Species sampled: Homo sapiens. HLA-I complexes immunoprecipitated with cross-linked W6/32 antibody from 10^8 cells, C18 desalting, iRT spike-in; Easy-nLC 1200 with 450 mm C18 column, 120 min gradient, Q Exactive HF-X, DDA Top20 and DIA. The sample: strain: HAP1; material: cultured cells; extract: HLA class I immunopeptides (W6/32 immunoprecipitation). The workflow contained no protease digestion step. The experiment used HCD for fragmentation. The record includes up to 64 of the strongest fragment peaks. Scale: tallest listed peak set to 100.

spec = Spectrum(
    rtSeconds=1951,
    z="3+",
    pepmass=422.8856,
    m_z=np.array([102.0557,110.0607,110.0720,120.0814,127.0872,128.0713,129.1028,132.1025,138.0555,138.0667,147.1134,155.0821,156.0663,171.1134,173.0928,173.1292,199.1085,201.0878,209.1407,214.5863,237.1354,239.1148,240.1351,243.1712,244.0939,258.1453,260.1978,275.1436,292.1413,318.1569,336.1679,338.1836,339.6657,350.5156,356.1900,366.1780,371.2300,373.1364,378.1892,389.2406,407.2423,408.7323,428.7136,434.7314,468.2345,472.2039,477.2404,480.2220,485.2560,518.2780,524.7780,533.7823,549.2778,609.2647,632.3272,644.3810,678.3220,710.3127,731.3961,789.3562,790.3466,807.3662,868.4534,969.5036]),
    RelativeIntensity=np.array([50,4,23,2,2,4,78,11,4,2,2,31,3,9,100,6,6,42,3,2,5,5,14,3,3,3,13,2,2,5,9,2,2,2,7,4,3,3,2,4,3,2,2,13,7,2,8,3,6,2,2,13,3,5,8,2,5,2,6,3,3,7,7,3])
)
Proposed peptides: {"AEPTHVNEEKL": 0.99}
Monoisotopic mass: 1265.6252 Da
Bonds covered: 8 of 10
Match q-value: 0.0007
Fragment annotation:
mz,ion
102.0557,imm. E
110.0720,imm. H
132.1025,y1
171.1134,internal PT-CO
173.0928,a2
199.1085,internal PT
201.0878,b2
209.1407,internal HV-CO
237.1354,internal HV
239.1148,internal TH
240.1351,internal EK-H2O
243.1712,y2-NH3
244.0939,internal NE
258.1453,internal EK
260.1978,y2
318.1569,internal PTH-H2O
336.1679,internal PTH
338.1836,internal THV
356.1900,y9+++
366.1780,b7-H2O++
371.2300,y3-H2O
373.1364,internal NEE
389.2406,y3
434.7314,y7++
472.2039,internal VNEE
480.2220,internal HVNE
485.2560,y8++
524.7780,y9-H2O++
533.7823,y9++
549.2778,internal PTHVN
632.3272,y5
678.3220,internal PTHVNE
731.3961,y6
868.4534,y7
969.5036,y8